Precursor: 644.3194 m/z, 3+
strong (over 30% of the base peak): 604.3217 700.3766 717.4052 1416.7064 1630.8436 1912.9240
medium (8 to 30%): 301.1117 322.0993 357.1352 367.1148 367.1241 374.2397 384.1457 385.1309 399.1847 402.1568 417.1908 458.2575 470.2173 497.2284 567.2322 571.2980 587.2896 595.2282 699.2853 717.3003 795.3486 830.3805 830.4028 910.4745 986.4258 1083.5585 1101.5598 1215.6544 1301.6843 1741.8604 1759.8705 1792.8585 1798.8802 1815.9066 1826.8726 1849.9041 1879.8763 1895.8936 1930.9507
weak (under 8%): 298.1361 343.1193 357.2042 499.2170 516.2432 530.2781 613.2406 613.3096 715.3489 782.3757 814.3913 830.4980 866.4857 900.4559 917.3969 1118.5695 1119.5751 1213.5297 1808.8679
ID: NGETLDSISSN[-17.0265]LLETNLK
Estimated confidence: leaning
Measured neutral mass: 1929.936 Da
Marked peaks: 604.32: y5, 1416.71: y13, 1630.84: y15, 717.41: y6, 700.38: y6-NH3, 587.29: y5-NH3, 1101.56: y10, 717.30: b7, 301.11: b3, 1301.68: y12, 699.29: b7-H2O, 385.13: b4-NH3, 497.23: b5-H2O, 1759.87: y16, 1930.95: precursor, 417.19: int TLDS, 384.15: b4-H2O, 402.16: b4, 910.47: y8-NH3, 1798.88: y17-H2O, 1741.86: y16-H2O, 1083.56: y10-H2O, 830.38: b8, 458.26: y4-NH3, 986.43: b10-H2O, 374.24: y3, 298.14: int SN[-17.0265]L, 830.50: y7, 613.24: b6-NH3, 357.20: y3-NH3, 917.40: b9, 900.46: y17-NH3(2+)

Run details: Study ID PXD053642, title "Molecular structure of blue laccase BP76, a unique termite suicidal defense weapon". Organism: Neocapritermes taracua. Sample details: material: purified blue laccase BP76 protein; extract: LysC and trypsin digest. Digestion of the proteins employed trypsin. Tandem mass spectra were obtained on timsTOF SCP.